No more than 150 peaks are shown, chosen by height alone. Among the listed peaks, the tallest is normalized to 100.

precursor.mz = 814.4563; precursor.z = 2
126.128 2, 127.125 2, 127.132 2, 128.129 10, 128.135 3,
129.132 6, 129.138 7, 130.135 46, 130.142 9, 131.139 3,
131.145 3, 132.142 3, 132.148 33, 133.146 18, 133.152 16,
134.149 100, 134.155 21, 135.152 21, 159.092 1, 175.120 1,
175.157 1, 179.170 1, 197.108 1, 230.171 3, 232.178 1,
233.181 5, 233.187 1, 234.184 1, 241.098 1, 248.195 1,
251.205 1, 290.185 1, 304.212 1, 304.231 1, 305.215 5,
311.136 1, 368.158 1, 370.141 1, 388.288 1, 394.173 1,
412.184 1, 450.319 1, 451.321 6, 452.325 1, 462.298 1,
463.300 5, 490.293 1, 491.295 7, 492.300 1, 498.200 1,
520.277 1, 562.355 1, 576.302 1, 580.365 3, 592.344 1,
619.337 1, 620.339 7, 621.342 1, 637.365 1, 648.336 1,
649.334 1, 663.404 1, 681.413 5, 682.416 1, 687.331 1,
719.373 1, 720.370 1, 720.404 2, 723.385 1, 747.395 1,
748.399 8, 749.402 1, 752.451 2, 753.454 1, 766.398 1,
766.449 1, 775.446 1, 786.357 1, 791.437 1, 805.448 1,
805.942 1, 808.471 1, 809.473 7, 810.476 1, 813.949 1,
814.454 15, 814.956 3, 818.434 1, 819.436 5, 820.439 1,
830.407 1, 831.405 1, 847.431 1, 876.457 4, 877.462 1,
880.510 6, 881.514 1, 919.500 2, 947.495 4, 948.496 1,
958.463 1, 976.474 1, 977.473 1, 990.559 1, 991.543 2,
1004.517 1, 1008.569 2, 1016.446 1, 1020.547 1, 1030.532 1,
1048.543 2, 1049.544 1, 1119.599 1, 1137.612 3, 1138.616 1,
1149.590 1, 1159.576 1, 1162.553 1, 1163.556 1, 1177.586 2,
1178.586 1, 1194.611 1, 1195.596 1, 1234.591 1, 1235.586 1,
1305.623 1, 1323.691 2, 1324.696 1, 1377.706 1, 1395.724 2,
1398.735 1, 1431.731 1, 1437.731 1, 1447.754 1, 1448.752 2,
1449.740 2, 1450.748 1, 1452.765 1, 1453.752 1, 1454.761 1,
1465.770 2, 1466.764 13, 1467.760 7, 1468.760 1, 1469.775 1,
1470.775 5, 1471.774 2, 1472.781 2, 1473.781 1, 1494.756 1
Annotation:
| m/z | ion |
|---|---|
| 451.321 | y1 |
| 580.365 | y2 |
| 681.413 | y3 |
| 752.451 | y4 |
| 809.473 | y5 |
| 880.510 | y6 |
| 1008.569 | y7 |
| 1137.612 | y8 |
| 491.295 | b1 |
| 620.339 | b2 |
| 748.399 | b3 |
| 819.436 | b4 |
| 876.457 | b5 |
| 947.495 | b6 |
| 1048.543 | b7 |
| 1177.586 | b8 |
| 562.355 | y2-H2O |
| 663.404 | y3-H2O |
| 990.559 | y7-H2O |
| 991.543 | y7-NH3 |
| 1119.599 | y8-H2O |
| 1030.532 | b7-H2O |
| 1159.576 | b8-H2O |
| 463.300 | a1 |
| 592.344 | a2 |
| 720.404 | a3 |
| 791.437 | a4 |
| 919.500 | a6 |
| 1020.547 | a7 |
| 1149.590 | a8 |
| 805.448 | parent-H2O++ |
| 814.454 | parent++ |
| 159.092 | imm(W) |
| 305.215 | tag ion |
| 126.128 | reporter ion |
| 127.125 | reporter ion |
| 127.132 | reporter ion |
| 128.129 | reporter ion |
| 128.135 | reporter ion |
| 129.132 | reporter ion |
| 129.138 | reporter ion |
| 130.135 | reporter ion |
| 130.142 | reporter ion |
| 131.139 | reporter ion |
| 131.145 | reporter ion |
| 132.142 | reporter ion |
| 132.148 | reporter ion |
| 133.146 | reporter ion |
| 133.152 | reporter ion |
| 134.149 | reporter ion |
| 134.155 | reporter ion |
| 135.152 | reporter ion |
| 452.325 | y1 isotope |
| 492.300 | b1 isotope |
| 621.342 | b2 isotope |
| 682.416 | y3 isotope |
| 749.402 | b3 isotope |
| 753.454 | y4 isotope |
| 805.942 | parent-H2O++ isotope |
| 810.476 | y5 isotope |
| 814.956 | parent++ isotope |
| 820.439 | b4 isotope |
| 877.462 | b5 isotope |
| 881.514 | y6 isotope |
| 948.496 | b6 isotope |
| 1049.544 | b7 isotope |
| 1138.616 | y8 isotope |
| 1178.586 | b8 isotope |
Sequence: [TMTpro]-WEQAGATEK[TMTpro]
Probability correct: 0.99
Could also be: none found
Mods: a TMTpro tag on the N-terminus and a TMTpro tag on K9
Elemental formula: C60[13C]14H116N14[15N]4O22
Precursor mass error: +7.2 ppm
Matched intensity: 85%
Cleavages seen: 8 of 8
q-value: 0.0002
Precursor neutral mass: 1626.898 Da

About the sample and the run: Source species: Mus musculus. Proteolytic enzyme: trypsin. Peptides were fragmented with HCD and the spectra were recorded on Q Exactive HF.